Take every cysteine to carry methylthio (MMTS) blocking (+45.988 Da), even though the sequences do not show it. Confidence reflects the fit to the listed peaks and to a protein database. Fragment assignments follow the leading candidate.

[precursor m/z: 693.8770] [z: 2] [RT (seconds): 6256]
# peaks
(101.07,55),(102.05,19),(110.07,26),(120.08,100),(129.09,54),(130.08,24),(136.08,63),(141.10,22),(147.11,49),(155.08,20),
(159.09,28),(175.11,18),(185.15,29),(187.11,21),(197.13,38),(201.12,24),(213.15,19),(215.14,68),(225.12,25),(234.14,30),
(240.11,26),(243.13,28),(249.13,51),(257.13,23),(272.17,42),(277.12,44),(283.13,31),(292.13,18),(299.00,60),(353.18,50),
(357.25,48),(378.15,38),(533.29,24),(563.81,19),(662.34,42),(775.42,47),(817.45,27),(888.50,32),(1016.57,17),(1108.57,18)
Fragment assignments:
101.07	imm. Q
102.05	a1
215.14	a2
225.12	b2-H2O
234.14	y2
243.13	b2
353.18	b3-H2O
533.29	y5
563.81	y10-H2O^2
662.34	y6
775.42	y7
888.50	y8
1016.57	y9
Match: ELQQLIEADISK
Certainty: secure, 99%
Chemical formula: C60H103N15O22; Calculated monoisotopic mass: 1385.7402 Da; Precursor error: -0.5 ppm; Share of listed intensity explained: 32%; Cleavages seen: 7 of 11; Residues whose order the peaks leave open: E1-L2, A8-I10, S11-K12

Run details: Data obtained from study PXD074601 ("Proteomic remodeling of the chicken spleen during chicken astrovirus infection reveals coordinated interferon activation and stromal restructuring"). The sample was sourced from Gallus gallus. Sample conditions: strain: specific-pathogen-free White Leghorn; material: spleen; time: 4 days post-infection. Digestion of the proteins employed trypsin. What were the spectra measured on? Q Exactive.